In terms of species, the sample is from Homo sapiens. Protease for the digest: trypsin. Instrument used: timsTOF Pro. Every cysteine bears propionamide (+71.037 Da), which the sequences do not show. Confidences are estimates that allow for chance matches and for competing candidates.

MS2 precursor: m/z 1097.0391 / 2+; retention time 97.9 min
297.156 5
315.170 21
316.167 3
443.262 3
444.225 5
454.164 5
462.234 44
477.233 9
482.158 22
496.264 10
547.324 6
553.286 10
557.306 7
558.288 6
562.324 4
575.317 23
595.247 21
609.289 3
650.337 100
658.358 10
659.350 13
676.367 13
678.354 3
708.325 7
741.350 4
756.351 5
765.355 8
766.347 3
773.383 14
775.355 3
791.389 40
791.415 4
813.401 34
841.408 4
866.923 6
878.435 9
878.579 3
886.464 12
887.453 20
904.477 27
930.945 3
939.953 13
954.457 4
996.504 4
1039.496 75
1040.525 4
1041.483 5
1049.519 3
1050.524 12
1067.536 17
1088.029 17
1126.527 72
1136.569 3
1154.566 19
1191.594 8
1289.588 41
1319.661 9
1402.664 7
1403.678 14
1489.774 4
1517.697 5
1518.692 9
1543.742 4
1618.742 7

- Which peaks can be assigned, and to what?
  y4+ 496.264
y5+ 553.286
y6+ 650.337
y7+ 813.401
y9+ 1039.496
y10+ 1126.527
y11+ 1289.588
y12+ 1402.664
y13+ 1517.697
y14+ 1618.742
y16++ 939.953
y17++ 996.504
b3+ 315.170
b4+ 462.234
b5+ 575.317
b6+ 676.367
b7+ 791.389
b8+ 904.477
b9+ 1067.536
b10+ 1154.566
b13+ 1543.742
y16-H2O++ 930.945
b3-H2O+ 297.156
b4-H2O+ 444.225
b5-H2O+ 557.306
b5-NH3+ 558.288
b6-H2O+ 658.358
b7-H2O+ 773.383
b8-H2O+ 886.464
b8-NH3+ 887.453
b9-H2O+ 1049.519
b9-NH3+ 1050.524
b10-H2O+ 1136.569
a5+ 547.324
precursor-H2O++ 1088.029
internal-FLTD 477.233
y13+ isotope 1518.692

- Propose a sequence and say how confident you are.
  NSLFLTDLYSPEYPGPSHR
Chance of being right: 0.99

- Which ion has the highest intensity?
  At m/z 650.337 the ion is y6+, which denotes the last 6 residues (PGPSHR), charge 1+.

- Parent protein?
  Septin-7 (SEPTIN7, Q16181), residues 68 to 86.

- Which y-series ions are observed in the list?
  y4, y5, y6, y7, y9, y10, y11, y12, y13, y14, y16 and y17.